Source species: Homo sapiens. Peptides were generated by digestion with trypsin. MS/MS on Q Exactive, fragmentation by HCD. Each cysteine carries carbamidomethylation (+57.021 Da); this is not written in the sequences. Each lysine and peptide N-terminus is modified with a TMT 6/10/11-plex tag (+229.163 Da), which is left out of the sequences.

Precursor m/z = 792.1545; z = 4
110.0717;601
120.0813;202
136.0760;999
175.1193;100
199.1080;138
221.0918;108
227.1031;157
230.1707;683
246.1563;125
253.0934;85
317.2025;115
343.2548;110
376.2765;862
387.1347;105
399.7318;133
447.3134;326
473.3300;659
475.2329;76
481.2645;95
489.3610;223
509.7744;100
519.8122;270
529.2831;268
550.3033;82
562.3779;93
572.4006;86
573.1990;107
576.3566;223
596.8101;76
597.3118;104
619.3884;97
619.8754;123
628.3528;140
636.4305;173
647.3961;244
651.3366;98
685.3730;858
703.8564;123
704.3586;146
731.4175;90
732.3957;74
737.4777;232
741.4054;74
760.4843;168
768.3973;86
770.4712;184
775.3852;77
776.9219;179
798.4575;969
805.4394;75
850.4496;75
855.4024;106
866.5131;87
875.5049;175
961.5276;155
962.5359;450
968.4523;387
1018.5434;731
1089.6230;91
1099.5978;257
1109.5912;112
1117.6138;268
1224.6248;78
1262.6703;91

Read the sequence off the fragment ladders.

The precursor's neutral mass is 3164.589 Da, given m/z 792.1545 and charge 4+.

y ladder from the C-terminus, baseline water + proton = 19.018:
y1 376.2765: +357.2587 = K(+229.16)
y2 447.3134: +71.0369 = A
y3 576.3566: +129.0432 = E
y4 647.3961: +71.0395 = A
y5 760.4843: +113.0882 = L/I
y6 875.5049: +115.0206 = D
y7 962.5359: +87.0310 = S
y8 1099.5978: +137.0619 = H
y9 1262.6703: +163.0725 = Y
Remaining mass between the last y ion and MH+: 1902.93 = residues not identified by this step

Beginning at a proton (1.007), read the b ions from the N-terminus:
b1 317.2025: +316.1952 = S with the terminal +229.16
b3 529.2831: +212.0806 = a mass that would fit D + P
b4 628.3528: +99.0697 = V
b5 685.3730: +57.0202 = G
b6 798.4575: +113.0845 = L/I
b7 961.5276: +163.0701 = Y
b8 1018.5434: +57.0158 = G
b9 1117.6138: +99.0704 = V

b 1117.6138 plus y 1262.6703 differs from the neutral mass plus two protons by 786.32 = residues not identified by this step

Combined: S[212.0806]VGLYGV[786.32]YHSDLAEAK. These steps give only the mass of each gap. L stands for leucine or isoleucine, which have the same mass.

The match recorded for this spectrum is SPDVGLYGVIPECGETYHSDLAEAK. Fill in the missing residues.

PD accounts for the 212.0806 gap (calc. 212.080).
IPEC(cam)GET accounts for the 786.32 gap (calc. 786.322).
The whole peptide comes to 3164.574 Da, against 3164.589 measured.

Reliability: confident, 99%
Matched peaks:
| m/z | ion |
|---|---|
| 110.0717 | immonium H |
| 136.0760 | immonium Y |
| 199.1080 | internal PE-CO |
| 221.0918 | internal YG |
| 227.1031 | internal PE |
| 230.1707 | intact tag |
| 317.2025 | b1 |
| 376.2765 | y1 |
| 387.1347 | internal PEC |
| 447.3134 | y2 |
| 529.2831 | b3 |
| 550.3033 | y8++ |
| 573.1990 | internal PECGE |
| 576.3566 | y3 |
| 628.3528 | b4 |
| 647.3961 | y4 |
| 685.3730 | b5 |
| 760.4843 | y5 |
| 775.3852 | y12++ |
| 798.4575 | b6 |
| 855.4024 | y13++ |
| 875.5049 | y6 |
| 961.5276 | b7 |
| 962.5359 | y7 |
| 968.4523 | y15++ |
| 1018.5434 | b8 |
| 1089.6230 | a9 |
| 1099.5978 | y8 |
| 1117.6138 | b9 |
| 1262.6703 | y9 |